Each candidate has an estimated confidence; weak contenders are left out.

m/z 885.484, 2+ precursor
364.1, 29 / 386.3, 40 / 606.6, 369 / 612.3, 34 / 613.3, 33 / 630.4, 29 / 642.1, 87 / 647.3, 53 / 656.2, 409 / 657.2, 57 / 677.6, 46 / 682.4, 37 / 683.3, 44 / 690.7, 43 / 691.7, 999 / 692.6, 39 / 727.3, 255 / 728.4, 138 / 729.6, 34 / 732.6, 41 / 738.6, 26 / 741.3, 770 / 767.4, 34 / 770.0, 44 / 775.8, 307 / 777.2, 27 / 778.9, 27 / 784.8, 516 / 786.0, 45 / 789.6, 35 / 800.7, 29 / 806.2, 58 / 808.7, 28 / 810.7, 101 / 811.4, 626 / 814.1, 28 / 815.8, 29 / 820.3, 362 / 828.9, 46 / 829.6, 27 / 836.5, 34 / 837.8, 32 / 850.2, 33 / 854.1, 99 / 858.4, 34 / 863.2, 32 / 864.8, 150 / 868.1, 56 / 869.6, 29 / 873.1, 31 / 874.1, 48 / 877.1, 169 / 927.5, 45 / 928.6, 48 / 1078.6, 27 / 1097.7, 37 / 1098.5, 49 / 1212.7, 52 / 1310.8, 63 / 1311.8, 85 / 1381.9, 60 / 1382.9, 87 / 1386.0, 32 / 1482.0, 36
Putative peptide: (tmt)-RPEDAEGLNVAVSAL
Confidence: very high
Formula: C73[13C]4H129N20[15N]O26 | Monoisotopic mass: 1768.9522 Da | Share of listed intensity explained: 56% | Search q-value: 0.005 | Protein match: V-type proton ATPase subunit H (PAPYR_4911, A0ABQ8UIR4) | Protein positions: 169-183 | Organism: Paratrimastix pyriformis | Residues whose order the peaks leave open: P2-E3, A5-E6, G7-L8
Identified fragments: {"b1": 386.3, "b9²⁺": 606.6, "b3": 612.3, "b10²⁺": 656.2, "b11²⁺": 691.7, "b4": 727.3, "b4 isotope": 728.4, "b12²⁺": 741.3, "b13²⁺": 784.8, "b14²⁺": 820.3, "b6": 927.5, "b8": 1097.7, "b10": 1310.8, "b11": 1381.9}

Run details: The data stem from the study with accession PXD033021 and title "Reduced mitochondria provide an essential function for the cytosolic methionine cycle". Biological source: Paratrimastix pyriformis. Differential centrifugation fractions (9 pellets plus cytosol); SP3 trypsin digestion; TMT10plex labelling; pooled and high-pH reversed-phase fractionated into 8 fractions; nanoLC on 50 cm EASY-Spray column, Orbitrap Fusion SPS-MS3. Recorded for this sample: material: cells; tmt channels: differential centrifugation subcellular fractions (LOPIT). Digestion protease: trypsin. Note that the data were acquired on Orbitrap Fusion with CID fragmentation. Fragment tolerance: 0.5 m/z.